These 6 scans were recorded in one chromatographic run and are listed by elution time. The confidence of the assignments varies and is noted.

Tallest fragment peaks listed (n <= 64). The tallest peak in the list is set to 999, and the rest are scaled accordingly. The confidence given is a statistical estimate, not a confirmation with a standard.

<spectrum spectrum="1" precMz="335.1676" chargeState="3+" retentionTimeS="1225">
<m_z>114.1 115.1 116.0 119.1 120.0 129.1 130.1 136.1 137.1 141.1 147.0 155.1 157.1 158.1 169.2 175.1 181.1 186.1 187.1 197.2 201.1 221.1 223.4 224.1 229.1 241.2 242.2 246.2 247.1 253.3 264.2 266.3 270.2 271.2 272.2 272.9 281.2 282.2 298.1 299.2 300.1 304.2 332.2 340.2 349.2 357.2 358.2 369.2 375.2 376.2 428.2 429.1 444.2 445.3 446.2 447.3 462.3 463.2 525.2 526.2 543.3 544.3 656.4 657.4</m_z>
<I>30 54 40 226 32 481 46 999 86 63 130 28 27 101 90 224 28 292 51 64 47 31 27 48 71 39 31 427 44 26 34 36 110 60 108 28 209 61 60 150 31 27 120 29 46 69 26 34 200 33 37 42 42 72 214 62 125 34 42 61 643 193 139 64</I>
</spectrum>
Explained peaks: none
Likeliest peptide: unassigned

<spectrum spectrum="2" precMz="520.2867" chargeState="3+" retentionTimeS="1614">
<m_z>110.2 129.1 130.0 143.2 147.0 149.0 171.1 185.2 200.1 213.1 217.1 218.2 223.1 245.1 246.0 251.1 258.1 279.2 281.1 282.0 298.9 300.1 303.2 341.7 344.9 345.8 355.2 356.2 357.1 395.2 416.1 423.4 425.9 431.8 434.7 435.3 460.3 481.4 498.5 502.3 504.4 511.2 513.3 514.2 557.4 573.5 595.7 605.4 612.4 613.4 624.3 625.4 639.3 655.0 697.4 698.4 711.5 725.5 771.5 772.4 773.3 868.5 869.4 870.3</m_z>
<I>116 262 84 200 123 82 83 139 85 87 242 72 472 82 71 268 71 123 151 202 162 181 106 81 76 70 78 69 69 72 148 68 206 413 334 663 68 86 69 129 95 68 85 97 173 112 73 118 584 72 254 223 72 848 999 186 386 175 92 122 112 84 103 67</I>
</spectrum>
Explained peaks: 303.2 -> y3 | 697.4 -> y7 | 869.4 -> y9 | 435.3 -> y9++ | 513.3 -> y10++ | 605.4 -> y12++ | 655.0 -> y13++ | 711.5 -> y14++ | 251.1 -> b2 | 431.8 -> b8++ | 223.1 -> a2 | 698.4 -> y7 13C | 870.3 -> y9 13C
Likeliest peptide: HIVALRGDPPAEGAR
Confidence: high
Alternatives: none
Modified residues: none
Residues the ladder does not order: A4-L5, G7-D8, P9-E12, G13-R15

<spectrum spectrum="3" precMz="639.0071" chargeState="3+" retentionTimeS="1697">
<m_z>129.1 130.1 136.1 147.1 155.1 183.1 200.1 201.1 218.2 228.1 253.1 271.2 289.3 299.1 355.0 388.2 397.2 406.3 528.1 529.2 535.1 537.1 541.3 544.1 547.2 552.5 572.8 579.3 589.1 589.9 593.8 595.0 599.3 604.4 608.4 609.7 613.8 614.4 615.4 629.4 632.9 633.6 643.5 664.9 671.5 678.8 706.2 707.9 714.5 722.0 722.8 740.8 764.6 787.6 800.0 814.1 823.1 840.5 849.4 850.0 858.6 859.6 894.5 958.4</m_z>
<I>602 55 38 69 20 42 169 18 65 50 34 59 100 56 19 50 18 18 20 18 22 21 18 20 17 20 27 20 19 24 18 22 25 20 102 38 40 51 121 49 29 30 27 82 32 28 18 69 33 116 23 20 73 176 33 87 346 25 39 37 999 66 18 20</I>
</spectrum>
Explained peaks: 147.1 -> y1 | 218.2 -> y2 | 289.3 -> y3 | 388.2 -> y4 | 629.4 -> y6 | 613.8 -> y11++ | 787.6 -> y14++ | 823.1 -> y15++ | 858.6 -> y16++ | 615.4 -> y17+++ | 200.1 -> b2 | 707.9 -> b13++ | 764.6 -> b14++ | 129.1 -> y1-H2O | 814.1 -> b15++ or y15-H2O++
Likeliest peptide: AKAAM(ox)AERSPQEQLVAAK
Confidence: moderate
Alternatives: AKAAM(ox)ADRTPQEQLVAAK - very low

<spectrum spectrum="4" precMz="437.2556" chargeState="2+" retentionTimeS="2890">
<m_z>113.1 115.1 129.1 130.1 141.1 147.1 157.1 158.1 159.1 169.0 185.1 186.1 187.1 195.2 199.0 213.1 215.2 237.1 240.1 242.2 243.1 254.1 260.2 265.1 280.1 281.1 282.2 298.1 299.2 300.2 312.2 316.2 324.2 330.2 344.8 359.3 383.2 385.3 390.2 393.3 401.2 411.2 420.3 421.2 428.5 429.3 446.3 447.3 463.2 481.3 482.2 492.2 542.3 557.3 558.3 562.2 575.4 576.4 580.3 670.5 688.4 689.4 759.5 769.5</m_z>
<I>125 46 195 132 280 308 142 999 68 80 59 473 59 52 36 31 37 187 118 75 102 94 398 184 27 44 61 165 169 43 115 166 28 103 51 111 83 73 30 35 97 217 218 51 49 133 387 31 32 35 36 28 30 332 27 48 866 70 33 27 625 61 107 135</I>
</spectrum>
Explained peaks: 147.1 -> y1 | 260.2 -> y2 | 359.3 -> y3 | 446.3 -> y4 | 575.4 -> y5 | 688.4 -> y6 | 344.8 -> y6++ | 759.5 -> y7 | 186.1 -> b2 | 299.2 -> b3 | 129.1 -> y1-H2O | 242.2 -> y2-H2O | 243.1 -> y2-NH3 | 670.5 -> y6-H2O | 169.0 -> b2-NH3 | 281.1 -> b3-H2O | 282.2 -> b3-NH3 | 411.2 -> b4-NH3 | 158.1 -> a2 | 447.3 -> y4 13C | 576.4 -> y5 13C | 689.4 -> y6 13C
Likeliest peptide: NAIESVLK
Confidence: very high
Alternatives: none
Modified residues: none
Residues the ladder does not order: none

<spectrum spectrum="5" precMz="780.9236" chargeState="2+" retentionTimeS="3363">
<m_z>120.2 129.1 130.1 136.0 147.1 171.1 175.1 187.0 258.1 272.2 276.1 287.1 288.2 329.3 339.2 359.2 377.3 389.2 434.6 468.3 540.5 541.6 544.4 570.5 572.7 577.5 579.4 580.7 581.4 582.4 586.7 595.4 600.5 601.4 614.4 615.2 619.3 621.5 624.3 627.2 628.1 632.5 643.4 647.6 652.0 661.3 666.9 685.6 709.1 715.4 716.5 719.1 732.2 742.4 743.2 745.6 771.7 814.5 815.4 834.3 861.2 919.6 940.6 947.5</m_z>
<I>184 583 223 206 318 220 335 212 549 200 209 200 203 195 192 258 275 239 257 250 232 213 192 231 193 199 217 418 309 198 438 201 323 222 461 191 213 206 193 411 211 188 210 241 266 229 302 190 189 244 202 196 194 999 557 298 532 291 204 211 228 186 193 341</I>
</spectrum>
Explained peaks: 147.1 -> y1 | 276.1 -> y2 | 389.2 -> y3 | 614.4 -> y5 | 940.6 -> y8 | 745.6 -> y13++ | 129.1 -> b2 | 258.1 -> b3 | 834.3 -> b8 | 947.5 -> b9 | 643.4 -> b12++ or y11-H2O++ | 771.7 -> precursor-H2O++ | 136.0 -> Imm-Y | 615.2 -> y5 13C
Likeliest peptide: AGELSYGRIPQLEK
Confidence: high
Alternatives: none
Modified residues: none
Residues the ladder does not order: L4-Y6, G7-R8, P10-Q11

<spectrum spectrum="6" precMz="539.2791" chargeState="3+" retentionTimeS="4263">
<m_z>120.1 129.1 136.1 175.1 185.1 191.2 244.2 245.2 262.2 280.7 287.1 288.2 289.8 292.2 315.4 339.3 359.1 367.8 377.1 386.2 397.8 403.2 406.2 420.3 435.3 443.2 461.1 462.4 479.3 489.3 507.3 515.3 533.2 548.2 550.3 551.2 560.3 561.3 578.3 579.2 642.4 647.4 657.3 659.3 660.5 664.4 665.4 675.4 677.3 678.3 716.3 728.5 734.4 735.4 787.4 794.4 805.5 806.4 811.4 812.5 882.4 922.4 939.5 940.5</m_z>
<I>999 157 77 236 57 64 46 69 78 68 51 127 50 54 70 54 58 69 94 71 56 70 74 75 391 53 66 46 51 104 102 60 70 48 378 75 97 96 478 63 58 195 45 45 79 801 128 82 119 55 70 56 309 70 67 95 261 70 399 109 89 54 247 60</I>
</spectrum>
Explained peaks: 175.1 -> y1 | 288.2 -> y2 | 811.4 -> y7 | 406.2 -> y7++ | 882.4 -> y8 | 939.5 -> y9 | 578.3 -> y11++ | 185.1 -> b2 | 461.1 -> b4 | 677.3 -> b6 | 734.4 -> b7 | 367.8 -> b7++ | 805.5 -> b8 | 403.2 -> b8++ | 479.3 -> y4-NH3 | 794.4 -> y7-NH3 | 659.3 -> b6-H2O | 787.4 -> b8-H2O | 678.3 -> b6 13C | 735.4 -> b7 13C | 806.4 -> b8 13C | 812.5 -> y7 13C | 940.5 -> y9 13C
Likeliest peptide: ALM(ox)EDTGATTIHAIR
Confidence: moderate
Alternatives: none

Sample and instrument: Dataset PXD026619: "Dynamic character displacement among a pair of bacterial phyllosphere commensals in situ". Species listed for the study: Rhizobium sp. Leaf68 and Sphingomonas sp. Leaf257. The protease here was trypsin. The instrument in this experiment was Orbitrap Fusion; ions were fragmented by HCD. Fragment m/z values are accurate only to about 0.5.